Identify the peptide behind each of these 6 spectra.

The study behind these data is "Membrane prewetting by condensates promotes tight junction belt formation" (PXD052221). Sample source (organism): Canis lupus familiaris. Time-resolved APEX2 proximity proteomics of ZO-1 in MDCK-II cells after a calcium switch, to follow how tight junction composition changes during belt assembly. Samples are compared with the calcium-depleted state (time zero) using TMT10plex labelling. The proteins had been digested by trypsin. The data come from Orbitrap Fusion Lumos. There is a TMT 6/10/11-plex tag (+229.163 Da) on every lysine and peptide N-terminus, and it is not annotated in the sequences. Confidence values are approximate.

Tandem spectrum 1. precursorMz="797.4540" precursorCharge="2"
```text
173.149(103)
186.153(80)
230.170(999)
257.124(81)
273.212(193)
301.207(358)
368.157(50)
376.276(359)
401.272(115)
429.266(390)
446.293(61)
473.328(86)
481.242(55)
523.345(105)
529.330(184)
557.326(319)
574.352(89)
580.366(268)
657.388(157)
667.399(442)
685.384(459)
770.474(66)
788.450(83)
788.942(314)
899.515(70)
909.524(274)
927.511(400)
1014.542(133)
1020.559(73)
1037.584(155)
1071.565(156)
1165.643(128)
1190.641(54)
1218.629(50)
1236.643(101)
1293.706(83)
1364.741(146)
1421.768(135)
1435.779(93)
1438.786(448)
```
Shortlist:
1. AQQQLESGFK (prob. 99%)
PTMs: only the fixed ones | Molecular formula: C65[13C]8H118N16[15N]2O21
Peak identities: 230.17 -> whole tag, 685.38 -> b4, 667.40 -> y4, 927.51 -> b6, 429.27 -> b2, 376.28 -> y1, 301.21 -> b1, 557.33 -> b3, 788.94 -> precursor-17^2, 909.52 -> y6, 580.37 -> y3, 273.21 -> a1, 529.33 -> a3, 657.39 -> a4, 1071.57 -> b8, 1037.58 -> y7, 1014.54 -> b7, 1165.64 -> y8, 401.27 -> a2, 523.35 -> y2, 1293.71 -> y9, 788.45 -> precursor-18^2, 257.12 -> int. QQ, 1020.56 -> y7-17, 899.52 -> a6, 1190.64 -> a9, 1218.63 -> b9

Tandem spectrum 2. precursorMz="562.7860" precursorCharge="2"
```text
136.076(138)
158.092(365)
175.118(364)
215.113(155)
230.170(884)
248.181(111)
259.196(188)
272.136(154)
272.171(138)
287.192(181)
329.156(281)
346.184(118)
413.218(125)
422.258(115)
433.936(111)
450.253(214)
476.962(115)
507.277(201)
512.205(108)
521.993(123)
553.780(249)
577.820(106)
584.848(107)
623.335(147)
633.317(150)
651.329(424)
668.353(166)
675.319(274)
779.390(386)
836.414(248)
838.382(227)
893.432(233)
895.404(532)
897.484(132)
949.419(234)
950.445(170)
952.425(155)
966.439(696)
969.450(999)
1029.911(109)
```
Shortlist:
1. GYGGSQGGGR (prob. 99%)
PTMs: only the fixed ones | Molecular formula: C43[13C]4H74N15[15N]O16
Peak identities: 230.17 -> whole tag, 651.33 -> b5, 779.39 -> b6, 158.09 -> y1-17, 175.12 -> y1, 329.16 -> y4-17, 675.32 -> y8, 553.78 -> precursor-18^2, 836.41 -> b7, 893.43 -> b8, 838.38 -> y9, 450.25 -> b2, 507.28 -> b3, 259.20 -> a1, 287.19 -> b1, 215.11 -> y2-17, 272.14 -> y3-17, 633.32 -> b5-18, 623.34 -> a5, 136.08 -> imm(Y), 346.18 -> y4, 422.26 -> a2

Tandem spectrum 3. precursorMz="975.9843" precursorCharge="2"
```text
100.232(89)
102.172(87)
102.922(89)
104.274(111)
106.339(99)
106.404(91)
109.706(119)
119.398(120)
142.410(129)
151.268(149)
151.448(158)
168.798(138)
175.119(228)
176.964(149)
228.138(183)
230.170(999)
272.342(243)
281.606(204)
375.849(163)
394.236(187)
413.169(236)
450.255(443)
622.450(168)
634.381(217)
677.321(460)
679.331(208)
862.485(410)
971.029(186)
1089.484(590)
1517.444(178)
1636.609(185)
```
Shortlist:
1. YGIALDPEADAESQSR (prob. 90%)
PTMs: only the fixed ones | Molecular formula: C80[13C]4H132N21[15N]O31
Peak identities: 230.17 -> whole tag, 1089.48 -> y10, 677.32 -> y6, 450.26 -> b2, 862.49 -> b6, 413.17 -> int. DPEA, 175.12 -> y1, 634.38 -> b4

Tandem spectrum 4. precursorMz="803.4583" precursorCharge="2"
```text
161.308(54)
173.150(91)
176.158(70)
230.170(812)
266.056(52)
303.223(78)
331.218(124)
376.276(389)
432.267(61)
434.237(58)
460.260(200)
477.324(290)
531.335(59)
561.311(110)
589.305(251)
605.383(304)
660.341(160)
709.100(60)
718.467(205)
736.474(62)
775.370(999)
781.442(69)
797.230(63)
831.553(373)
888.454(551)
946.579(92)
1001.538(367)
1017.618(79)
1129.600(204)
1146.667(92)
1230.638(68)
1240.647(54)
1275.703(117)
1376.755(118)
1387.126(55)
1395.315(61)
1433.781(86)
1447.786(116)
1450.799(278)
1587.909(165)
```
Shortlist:
1. TEEADLLQTK (prob. 99%)
PTMs: only the fixed ones | Molecular formula: C64[13C]8H122N14[15N]2O24
Peak identities: 775.37 -> b5, 230.17 -> whole tag, 888.45 -> b6, 376.28 -> y1, 831.55 -> y5, 1001.54 -> b7, 605.38 -> y3, 477.32 -> y2, 589.31 -> b3, 718.47 -> y4, 1129.60 -> b8, 460.26 -> b2, 660.34 -> b4, 331.22 -> b1, 1275.70 -> y9, 561.31 -> a3, 1146.67 -> y8, 946.58 -> y6, 1017.62 -> y7, 303.22 -> a1, 1230.64 -> b9, 432.27 -> a2

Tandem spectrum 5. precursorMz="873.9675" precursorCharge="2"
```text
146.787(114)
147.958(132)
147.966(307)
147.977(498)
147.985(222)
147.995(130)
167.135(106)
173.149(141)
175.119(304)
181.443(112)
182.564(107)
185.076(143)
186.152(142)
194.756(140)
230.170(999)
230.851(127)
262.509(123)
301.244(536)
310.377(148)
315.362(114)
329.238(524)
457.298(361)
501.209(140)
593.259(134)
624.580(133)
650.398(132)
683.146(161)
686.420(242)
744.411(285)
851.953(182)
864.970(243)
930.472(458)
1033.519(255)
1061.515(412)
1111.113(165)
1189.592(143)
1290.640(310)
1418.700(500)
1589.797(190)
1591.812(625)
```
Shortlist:
1. VQTGEEGMPLSTIR (prob. 99%)
PTMs: only the fixed ones | Molecular formula: C71[13C]4H128N19[15N]O25S
Peak identities: 230.17 -> whole tag, 301.24 -> a1, 329.24 -> b1, 1418.70 -> y13, 930.47 -> b7, 1061.52 -> b8, 457.30 -> b2, 1290.64 -> y12, 175.12 -> y1, 744.41 -> b5, 1033.52 -> a8, 864.97 -> precursor-18^2, 686.42 -> y6, 1189.59 -> y11

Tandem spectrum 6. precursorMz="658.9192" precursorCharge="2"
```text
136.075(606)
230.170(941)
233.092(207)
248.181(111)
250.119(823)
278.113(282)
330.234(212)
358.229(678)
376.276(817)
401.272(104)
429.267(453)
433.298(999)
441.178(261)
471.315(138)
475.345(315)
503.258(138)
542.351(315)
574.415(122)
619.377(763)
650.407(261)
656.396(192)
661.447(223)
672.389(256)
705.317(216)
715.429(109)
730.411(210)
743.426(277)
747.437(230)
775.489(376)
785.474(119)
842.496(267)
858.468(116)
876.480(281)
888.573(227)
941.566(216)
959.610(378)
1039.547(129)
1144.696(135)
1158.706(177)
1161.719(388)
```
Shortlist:
1. QALNSVVK (prob. 99%)
PTMs: only the fixed ones | Molecular formula: C53[13C]8H107N13[15N]2O16
Peak identities: 230.17 -> whole tag, 376.28 -> y1, 358.23 -> b1, 429.27 -> b2, 959.61 -> y7, 775.49 -> y5, 542.35 -> b3, 475.35 -> y2, 743.43 -> b5, 842.50 -> b6, 650.41 -> precursor-17^2, 888.57 -> y6, 661.45 -> y4, 941.57 -> b7, 330.23 -> a1, 656.40 -> b4, 574.42 -> y3, 715.43 -> a5, 401.27 -> a2